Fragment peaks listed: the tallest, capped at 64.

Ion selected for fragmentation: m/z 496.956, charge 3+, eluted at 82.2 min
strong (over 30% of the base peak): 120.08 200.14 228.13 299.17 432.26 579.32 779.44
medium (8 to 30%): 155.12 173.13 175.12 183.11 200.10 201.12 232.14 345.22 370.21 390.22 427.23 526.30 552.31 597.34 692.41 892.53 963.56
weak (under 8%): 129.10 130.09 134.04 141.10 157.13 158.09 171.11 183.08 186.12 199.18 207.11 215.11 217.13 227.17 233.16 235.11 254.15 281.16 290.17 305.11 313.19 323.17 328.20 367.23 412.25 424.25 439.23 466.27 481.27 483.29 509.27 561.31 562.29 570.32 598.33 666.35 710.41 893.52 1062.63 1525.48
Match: NIAQVAISLFSLGR
Reliability: 99%
Competing matches: -
PTMs: none; Monoisotopic mass: 1487.8460 Da; Explained intensity: 88%; Precursor neutral mass: 1487.846 Da; Residues whose order the peaks leave open: N1-I2
What each peak is: y5 579.32, y4 432.26, a2 200.14, y7 779.44, imm F 120.08, b3 299.17, b2 228.13, int IS-CO 173.13, y6 692.41, int AQ 200.10, b5 526.30, b6 597.34, b4 427.23, y8 892.53, y3 345.22, y9 963.56, int IS-H2O 183.11, y2 232.14, int IS 201.12, y1 175.12, int AQVA 370.21, y7²⁺ 390.22, y10 1062.63, b9-NH3 893.52, y2-NH3 215.11, b5-NH3 509.27, y5²⁺ 290.17, int VA 171.11, int FS 235.11, int IAQV 412.25, y3-NH3 328.20, y5-NH3 562.29, y5-H2O 561.31, y1-NH3 158.09, int IAQ 313.19, int FS-CO 207.11, b3-H2O 281.16

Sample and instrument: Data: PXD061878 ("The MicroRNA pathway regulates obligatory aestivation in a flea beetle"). Organism of origin: Psylliodes chrysocephalus. The sample: material: whole body, adult females (pool of 4). Digestion was done with trypsin. Instrument and fragmentation method: Q Exactive, HCD.